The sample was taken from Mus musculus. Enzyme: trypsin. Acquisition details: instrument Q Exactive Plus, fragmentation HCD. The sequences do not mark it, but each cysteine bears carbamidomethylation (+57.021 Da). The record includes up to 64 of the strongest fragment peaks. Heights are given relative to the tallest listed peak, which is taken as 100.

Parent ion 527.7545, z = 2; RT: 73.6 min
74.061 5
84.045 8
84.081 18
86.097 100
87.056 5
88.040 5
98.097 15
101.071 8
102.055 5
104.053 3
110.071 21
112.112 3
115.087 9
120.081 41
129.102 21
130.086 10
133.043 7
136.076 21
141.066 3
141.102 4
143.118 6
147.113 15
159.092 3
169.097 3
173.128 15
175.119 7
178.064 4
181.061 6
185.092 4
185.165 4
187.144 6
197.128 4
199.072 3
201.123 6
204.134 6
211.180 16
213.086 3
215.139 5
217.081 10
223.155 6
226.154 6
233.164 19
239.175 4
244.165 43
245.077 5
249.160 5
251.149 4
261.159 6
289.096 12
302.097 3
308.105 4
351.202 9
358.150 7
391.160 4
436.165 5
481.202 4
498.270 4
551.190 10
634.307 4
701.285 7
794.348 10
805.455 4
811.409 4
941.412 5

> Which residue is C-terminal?
Lysine, K.

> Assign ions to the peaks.
147.11: y1
244.17: y2
794.35: y6
941.41: y7
261.16: b2
129.10: y1-18
130.09: y1-17
226.15: y2-18
233.16: a2
391.16: internal QFD
436.17: internal FCQ
551.19: internal CQFD
84.05: imm(Q-17)
84.08: imm(K-17)
86.10: imm(L/I)
88.04: imm(D)
101.07: imm(Q)
120.08: imm(F)
133.04: imm(C(cam))

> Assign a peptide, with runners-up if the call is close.
IFCQFDPK (confidence 98%)

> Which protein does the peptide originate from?
2-oxoglutarate dehydrogenase-like, mitochondrial (Ogdhl, E9Q7L0), residues 335 to 342.

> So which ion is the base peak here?
The identity of the m/z 86.097 peak is imm(L/I): the immonium ion of leucine or isoleucine.

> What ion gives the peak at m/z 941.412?
m/z: 941.412 | Ion: y7 | Description: the last 7 residues (FCQFDPK), charge 1+

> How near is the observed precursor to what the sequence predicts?
Computed m/z 527.7550, giving -0.9 ppm error.